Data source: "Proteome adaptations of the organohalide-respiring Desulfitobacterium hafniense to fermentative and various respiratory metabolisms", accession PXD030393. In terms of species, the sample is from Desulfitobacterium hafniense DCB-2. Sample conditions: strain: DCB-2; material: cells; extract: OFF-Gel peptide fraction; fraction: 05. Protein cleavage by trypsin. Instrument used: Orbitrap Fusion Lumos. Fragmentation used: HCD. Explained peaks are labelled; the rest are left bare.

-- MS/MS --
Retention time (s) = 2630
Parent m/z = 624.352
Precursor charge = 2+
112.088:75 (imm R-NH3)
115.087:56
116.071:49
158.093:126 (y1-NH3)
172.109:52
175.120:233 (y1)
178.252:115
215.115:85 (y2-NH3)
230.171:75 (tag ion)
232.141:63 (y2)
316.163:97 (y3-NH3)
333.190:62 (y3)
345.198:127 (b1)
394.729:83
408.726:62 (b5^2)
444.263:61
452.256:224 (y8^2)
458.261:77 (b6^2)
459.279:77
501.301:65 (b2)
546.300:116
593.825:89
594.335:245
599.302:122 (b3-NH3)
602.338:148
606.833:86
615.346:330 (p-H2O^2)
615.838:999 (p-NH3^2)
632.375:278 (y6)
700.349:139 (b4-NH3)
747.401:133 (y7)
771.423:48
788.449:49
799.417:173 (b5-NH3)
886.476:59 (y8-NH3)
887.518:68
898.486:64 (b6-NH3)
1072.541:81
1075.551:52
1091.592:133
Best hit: (+229.16)-DRDTVVTGR, probability 0.99
PTMs: a TMT 6/10/11-plex tag on the N-terminus
Calculated mass: 1246.6833 Da
Share of listed intensity explained: 70%
Bond coverage: 7 of 8
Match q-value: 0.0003
Source protein: Probable nitronate monooxygenase (Dhaf_3819, B8FRS5)
Protein's organism: Desulfitobacterium hafniense
Neutral mass: 1246.689 Da
Stretches of unproven order: T4-V5